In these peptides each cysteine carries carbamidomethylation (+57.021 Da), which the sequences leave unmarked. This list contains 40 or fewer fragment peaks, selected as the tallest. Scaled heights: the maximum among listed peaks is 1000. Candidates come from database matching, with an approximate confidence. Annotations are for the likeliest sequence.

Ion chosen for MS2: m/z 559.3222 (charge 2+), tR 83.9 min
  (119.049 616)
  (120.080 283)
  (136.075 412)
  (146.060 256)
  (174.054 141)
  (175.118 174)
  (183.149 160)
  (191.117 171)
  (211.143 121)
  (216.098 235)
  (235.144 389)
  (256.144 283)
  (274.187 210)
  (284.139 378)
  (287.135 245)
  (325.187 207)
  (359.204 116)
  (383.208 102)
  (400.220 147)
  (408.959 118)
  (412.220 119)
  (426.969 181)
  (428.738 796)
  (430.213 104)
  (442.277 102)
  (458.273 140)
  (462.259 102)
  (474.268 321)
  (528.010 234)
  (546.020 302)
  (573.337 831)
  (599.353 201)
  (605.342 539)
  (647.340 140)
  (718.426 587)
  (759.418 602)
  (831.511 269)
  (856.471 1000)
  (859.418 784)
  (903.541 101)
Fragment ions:
718.426 y6
605.342 y5
120.080 imm F
831.511 y7
287.135 b4
216.098 b3
175.118 y1
400.220 b5
458.273 y4
359.204 y3
First choice: SGAALIFVSPR
ID confidence: 0.99
Formula: C51H84N14O14 | Theoretical neutral mass: 1116.6291 Da | Precursor error: +0.6 ppm | Backbone bonds with an ion: 7 of 10 | Protein: ATP-dependent RNA helicase DeaD (deaD, P9WH05) | Species: Mycobacterium tuberculosis | Residues whose order the peaks leave open: S1-A3, S9-P10
Probably co-isolated: VYPWVAEVR, charge 2, m/z 559.80; its peaks: y2 274.187, y4 474.268, y5 573.337, y6 759.418, y7 856.471

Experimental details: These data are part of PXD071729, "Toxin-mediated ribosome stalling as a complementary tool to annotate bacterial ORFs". Species sampled: Mycobacterium tuberculosis H37Rv. The digestion used trypsin. Note that the instrument was Orbitrap Eclipse.